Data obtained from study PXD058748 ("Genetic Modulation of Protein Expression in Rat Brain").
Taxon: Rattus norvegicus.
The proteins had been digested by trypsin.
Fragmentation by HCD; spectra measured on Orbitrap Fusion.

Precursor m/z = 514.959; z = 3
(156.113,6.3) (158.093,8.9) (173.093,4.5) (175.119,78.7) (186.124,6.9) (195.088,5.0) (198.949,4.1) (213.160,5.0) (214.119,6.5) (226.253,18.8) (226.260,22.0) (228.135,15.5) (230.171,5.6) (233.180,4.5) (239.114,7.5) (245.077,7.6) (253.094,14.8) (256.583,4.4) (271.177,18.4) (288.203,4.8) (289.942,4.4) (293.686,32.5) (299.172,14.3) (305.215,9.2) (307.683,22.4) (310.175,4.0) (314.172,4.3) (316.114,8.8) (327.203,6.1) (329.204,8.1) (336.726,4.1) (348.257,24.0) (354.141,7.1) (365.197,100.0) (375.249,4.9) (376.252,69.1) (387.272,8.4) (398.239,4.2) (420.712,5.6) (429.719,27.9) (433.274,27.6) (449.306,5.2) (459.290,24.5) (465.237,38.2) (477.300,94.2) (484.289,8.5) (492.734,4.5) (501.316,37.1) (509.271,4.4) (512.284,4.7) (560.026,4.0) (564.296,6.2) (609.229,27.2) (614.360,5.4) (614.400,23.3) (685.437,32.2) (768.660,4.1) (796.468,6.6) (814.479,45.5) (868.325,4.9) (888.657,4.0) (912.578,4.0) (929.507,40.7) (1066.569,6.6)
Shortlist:
* (tmtpro)-ATHDEAINVLR (near certain, 99%)
Modifications: a TMTpro tag on the N-terminus
Share of listed intensity explained: 79%
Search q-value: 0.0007
Organism: Rattus norvegicus
Residues the ladder does not order: none
What each peak is: 365.197 b4++, 477.300 b2+, 175.119 y1+, 376.252 b1+, 814.479 y7+, 929.507 y8+, 465.237 b6++, 501.316 y4+, 685.437 y6+, 429.719 b5++, 459.290 b2-H2O+, 348.257 a1+, 614.400 y5+, 307.683 b3++, 271.177 y2-NH3+, 228.135 IN internal, 253.094 HD internal, 299.172 AIN internal, 305.215 intact tag, 158.093 y1-NH3+, 316.114 DEA internal, 484.289 y4-NH3+, 387.272 y3+, 245.077 DE internal, 239.114 TH internal, 354.141 THD internal, 186.124 NV-CO internal, 1066.569 y9+, 796.468 y7-H2O+, 214.119 NV internal, 327.203 INV internal, 420.712 b5-H2O++, 614.360 b3+, 449.306 a2+, 213.160 VL internal, 288.203 y2+, 314.172 EAI internal, 398.239 AINV internal